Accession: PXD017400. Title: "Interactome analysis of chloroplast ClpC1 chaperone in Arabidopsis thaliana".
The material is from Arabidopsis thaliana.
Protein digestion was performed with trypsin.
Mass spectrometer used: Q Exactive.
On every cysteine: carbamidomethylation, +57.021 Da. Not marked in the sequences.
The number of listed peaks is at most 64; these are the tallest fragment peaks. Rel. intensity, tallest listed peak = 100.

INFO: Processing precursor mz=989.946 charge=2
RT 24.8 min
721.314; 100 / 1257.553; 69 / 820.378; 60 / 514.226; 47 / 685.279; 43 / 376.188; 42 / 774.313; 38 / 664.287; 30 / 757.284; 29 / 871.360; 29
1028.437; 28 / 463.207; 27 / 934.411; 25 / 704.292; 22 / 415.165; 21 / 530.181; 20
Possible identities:
1) MVGENNEVTANVGGGSSS[+27.9949]NK [15%]
2) MVGENNEVTANVGGGSS[+27.9949]SNK [15%]
3) MVGENNEVTANVGGGS[+27.9949]SSNK [10%]
Neutral mass: 1977.877 Da
Assignments for the leading candidate: y3 at 376.188, y4 at 463.207, y7 at 664.287, y8-NH3 at 704.292, y8 at 721.314, b7-NH3 at 757.284, b7 at 774.313, y9 at 820.378, y10 at 934.411, b10-NH3 at 1028.437